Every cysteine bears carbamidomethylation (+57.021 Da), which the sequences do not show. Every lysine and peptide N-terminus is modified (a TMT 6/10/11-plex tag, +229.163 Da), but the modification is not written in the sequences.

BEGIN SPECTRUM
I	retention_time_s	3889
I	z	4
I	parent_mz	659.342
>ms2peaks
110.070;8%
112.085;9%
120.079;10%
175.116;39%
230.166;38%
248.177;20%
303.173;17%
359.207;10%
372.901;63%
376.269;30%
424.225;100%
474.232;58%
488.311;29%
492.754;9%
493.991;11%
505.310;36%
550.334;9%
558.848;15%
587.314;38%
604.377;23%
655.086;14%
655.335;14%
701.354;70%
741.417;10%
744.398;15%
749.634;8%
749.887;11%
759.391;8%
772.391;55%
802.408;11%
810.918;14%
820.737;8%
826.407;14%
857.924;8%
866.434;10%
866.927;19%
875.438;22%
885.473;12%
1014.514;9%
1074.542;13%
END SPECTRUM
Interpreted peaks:
* 175.116 = y1+
* 488.311 = y4+
* 558.848 = y7++
* 372.901 = y7+++
* 810.918 = y11++
* 875.438 = y12++
* 759.391 = y17+++
* 359.207 = b1+
* 474.232 = b2+
* 587.314 = b3+
* 701.354 = b4+
* 772.391 = b5+
* 885.473 = b6+
* 1014.514 = b7+
* 741.417 = y6-H2O+
* 550.334 = y7-NH3++
* 802.408 = y11-NH3++
* 866.434 = y12-H2O++
* 866.927 = y12-NH3++
* 744.398 = a5+
* 655.086 = p-NH3++++
* 112.085 = imm. R-NH3
* 230.166 = intact tag
* 655.335 = p-NH3++++ iso1
Possible identities:
1. EDINAIEMEEDKRDLISR (prob. 99%)
Chemical formula: C105[13C]8H190N28[15N]2O39S; Monoisotopic mass: 2633.3736 Da; Explained intensity: 64%; Bonds covered: 10 of 17; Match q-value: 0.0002

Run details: Sample organism: Mus musculus. Sample conditions: run type: fraction series; material: striatum; mixed conditions: vehicle + L-dopa and sitagliptin + L-dopa; fraction: fraction 03. The peptides result from digestion with trypsin. The instrument in this experiment was Orbitrap Exploris 240; ions were fragmented by HCD.